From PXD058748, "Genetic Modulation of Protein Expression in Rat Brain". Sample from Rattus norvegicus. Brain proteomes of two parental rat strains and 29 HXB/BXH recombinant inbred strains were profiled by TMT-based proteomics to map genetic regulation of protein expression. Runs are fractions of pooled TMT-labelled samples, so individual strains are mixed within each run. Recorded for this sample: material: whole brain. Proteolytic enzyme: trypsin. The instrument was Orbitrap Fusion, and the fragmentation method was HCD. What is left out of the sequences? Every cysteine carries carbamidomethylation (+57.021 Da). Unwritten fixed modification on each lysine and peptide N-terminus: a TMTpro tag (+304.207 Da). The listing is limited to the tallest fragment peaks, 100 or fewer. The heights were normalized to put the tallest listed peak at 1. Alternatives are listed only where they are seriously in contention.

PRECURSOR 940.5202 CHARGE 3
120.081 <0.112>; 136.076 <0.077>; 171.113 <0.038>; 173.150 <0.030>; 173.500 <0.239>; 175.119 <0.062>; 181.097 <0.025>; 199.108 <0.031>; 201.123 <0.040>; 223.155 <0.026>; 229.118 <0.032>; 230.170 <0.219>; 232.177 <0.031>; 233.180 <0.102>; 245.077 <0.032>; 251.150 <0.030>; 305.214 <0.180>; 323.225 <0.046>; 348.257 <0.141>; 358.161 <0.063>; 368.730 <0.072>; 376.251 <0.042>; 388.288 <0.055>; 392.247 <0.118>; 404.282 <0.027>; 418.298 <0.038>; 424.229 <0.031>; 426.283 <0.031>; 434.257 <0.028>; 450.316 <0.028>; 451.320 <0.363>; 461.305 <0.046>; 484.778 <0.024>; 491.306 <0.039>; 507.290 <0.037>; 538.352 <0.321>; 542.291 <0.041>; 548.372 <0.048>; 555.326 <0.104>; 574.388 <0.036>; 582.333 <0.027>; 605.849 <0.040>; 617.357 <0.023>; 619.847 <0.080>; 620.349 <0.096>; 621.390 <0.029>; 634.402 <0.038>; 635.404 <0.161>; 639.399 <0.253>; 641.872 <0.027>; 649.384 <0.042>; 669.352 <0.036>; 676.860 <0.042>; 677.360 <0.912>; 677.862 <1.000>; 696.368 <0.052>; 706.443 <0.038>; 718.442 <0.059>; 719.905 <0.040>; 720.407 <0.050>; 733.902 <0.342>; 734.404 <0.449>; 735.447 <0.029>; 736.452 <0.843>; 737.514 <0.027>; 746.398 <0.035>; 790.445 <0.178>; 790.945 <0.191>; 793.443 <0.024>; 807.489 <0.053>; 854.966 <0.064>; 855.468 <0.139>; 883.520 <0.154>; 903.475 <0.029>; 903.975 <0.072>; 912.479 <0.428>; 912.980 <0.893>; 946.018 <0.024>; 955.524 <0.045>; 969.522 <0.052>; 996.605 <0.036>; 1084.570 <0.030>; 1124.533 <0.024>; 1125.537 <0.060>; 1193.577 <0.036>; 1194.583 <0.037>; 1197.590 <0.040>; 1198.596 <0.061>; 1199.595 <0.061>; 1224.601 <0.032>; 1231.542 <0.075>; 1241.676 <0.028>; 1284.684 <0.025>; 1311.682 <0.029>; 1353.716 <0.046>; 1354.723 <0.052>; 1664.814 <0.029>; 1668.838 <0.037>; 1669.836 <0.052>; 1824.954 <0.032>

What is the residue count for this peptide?
Residues: 16.

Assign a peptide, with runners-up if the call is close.
  KNEEEDIIEDLFPTSK (prob. 0.99)

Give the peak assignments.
{"immonium F": 120.081, "internal-PT-CO": 171.113, "internal-PT-H2O": 181.097, "internal-PT": 199.108, "internal-DI-CO": 201.123, "internal-DI": 229.118, "internal-ED": 245.077, "intact tag": 305.214, "internal-EDI": 358.161, "y4 2+": 368.730, "b2 2+": 426.283, "y1": 451.320, "y2": 538.352, "b4 2+": 555.326, "b5 2+": 619.847, "b5 2+ isotope": 620.349, "y3-H2O": 621.390, "y3": 639.399, "b6 2+": 677.360, "b6 2+ isotope": 677.862, "y4-H2O": 718.442, "b7 2+": 733.902, "b7 2+ isotope": 734.404, "y4": 736.452, "b1": 737.514, "b8 2+": 790.445, "b8 2+ isotope": 790.945, "b9 2+": 854.966, "y5": 883.520, "b10-H2O 2+": 903.475, "b10-NH3 2+": 903.975, "b10 2+": 912.479, "b10 2+ isotope": 912.980, "y6": 996.605, "b6": 1353.716, "b6 isotope": 1354.723}

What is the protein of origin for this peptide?
X-ray repair cross complementing 5 (Xrcc5, A0ABK0LB79), residues 610 to 625.